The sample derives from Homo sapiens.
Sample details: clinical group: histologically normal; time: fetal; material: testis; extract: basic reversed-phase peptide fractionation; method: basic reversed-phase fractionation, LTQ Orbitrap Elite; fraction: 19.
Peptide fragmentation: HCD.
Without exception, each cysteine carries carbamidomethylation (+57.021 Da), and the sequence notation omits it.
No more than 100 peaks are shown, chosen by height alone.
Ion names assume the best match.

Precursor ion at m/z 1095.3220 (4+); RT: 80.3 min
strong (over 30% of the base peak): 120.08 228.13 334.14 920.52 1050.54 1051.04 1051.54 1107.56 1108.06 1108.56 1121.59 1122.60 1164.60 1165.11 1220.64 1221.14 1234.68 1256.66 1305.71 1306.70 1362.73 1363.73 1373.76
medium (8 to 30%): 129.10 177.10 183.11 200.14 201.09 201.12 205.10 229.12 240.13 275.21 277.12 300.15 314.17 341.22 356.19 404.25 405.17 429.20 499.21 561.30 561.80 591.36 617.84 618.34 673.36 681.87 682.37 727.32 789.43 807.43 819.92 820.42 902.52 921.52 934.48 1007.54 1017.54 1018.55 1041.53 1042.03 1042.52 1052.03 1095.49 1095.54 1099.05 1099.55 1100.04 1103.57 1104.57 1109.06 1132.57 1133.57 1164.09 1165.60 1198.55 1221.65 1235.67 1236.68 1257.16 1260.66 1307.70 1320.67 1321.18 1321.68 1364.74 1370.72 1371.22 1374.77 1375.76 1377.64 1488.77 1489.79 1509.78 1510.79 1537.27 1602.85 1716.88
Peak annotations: 275.21 is y2 | 404.25 is y3 | 789.43 is y7 | 902.52 is y8 | 1017.54 is y9 | 1132.57 is y10 | 1260.66 is y11 | 1373.76 is y12 | 1488.77 is y13 | 1716.88 is y15 | 1050.54 is y19^2+ | 1107.56 is y20^2+ | 1164.09 is y21^2+ | 1220.64 is y22^2+ | 1320.67 is y24^2+ | 228.13 is b2 | 341.22 is b3 | 591.36 is b5 | 807.43 is b7 | 920.52 is b8 | 1007.54 is b9 | 1121.59 is b10 | 561.30 is b10^2+ | 1234.68 is b11 | 617.84 is b11^2+ | 1305.71 is b12 | 1362.73 is b13 | 681.87 is b13^2+ | 1509.78 is b14 | 819.92 is b15^2+ | 129.10 is y1-H2O | 1041.53 is y19-H2O^2+ | 1099.05 is y20-NH3^2+ | 1103.57 is b10-H2O | 1104.57 is b10-NH3 | 673.36 is b13-NH3^2+ | 200.14 is a2 | 177.10 is internal GF-CO | 183.11 is internal IS-H2O | 201.09 is internal EA | 201.12 is internal IS | 205.10 is internal GF | 229.12 is internal EV | 277.12 is internal FE | 300.15 is internal VEA | 314.17 is internal EAI | 334.14 is internal GFE | 356.19 is internal NLAG | 405.17 is internal AGFE | 429.20 is internal EVEA | 499.21 is internal PTNAD | 120.08 is imm F | 561.80 is b10^2+ M+1 | 618.34 is b11^2+ M+1 | 682.37 is b13^2+ M+1 | 820.42 is b15^2+ M+1 | 921.52 is b8 M+1 | 1018.55 is y9 M+1 | 1042.03 is y19-H2O^2+ M+1 | 1042.52 is y19-H2O^2+ M+2 | 1051.04 is y19^2+ M+1 | 1051.54 is y19^2+ M+2 | 1052.03 is y19^2+ M+3 | 1099.55 is y20-NH3^2+ M+1 | 1100.04 is y20-NH3^2+ M+2 | 1108.06 is y20^2+ M+1 | 1108.56 is y20^2+ M+2 | 1109.06 is y20^2+ M+3 | 1122.60 is b10 M+1 | 1133.57 is y10 M+1 | 1164.60 is y21^2+ M+1 | 1165.11 is y21^2+ M+2 | 1165.60 is y21^2+ M+3 | 1221.14 is y22^2+ M+1 | 1221.65 is y22^2+ M+2 | 1235.67 is b11 M+1 | 1236.68 is b11 M+2 | 1306.70 is b12 M+1 | 1307.70 is b12 M+2 | 1321.18 is y24^2+ M+1 | 1321.68 is y24^2+ M+2 | 1363.73 is b13 M+1 | 1364.74 is b13 M+2 | 1374.77 is y12 M+1 | 1510.79 is b14 M+1
Assignment: LNLIHSEISNLAGFEVEAIINPTNADIDLKDDLGNTLEKK via the M+1 peak
Confidence: tentative
Could also be: LNLIHSEISNLAGFEVEAIIN(deam)PTNADIDLKDDLGNTLEKK [speculative]
Observed mass: 4377.259 Da (M+1 peak)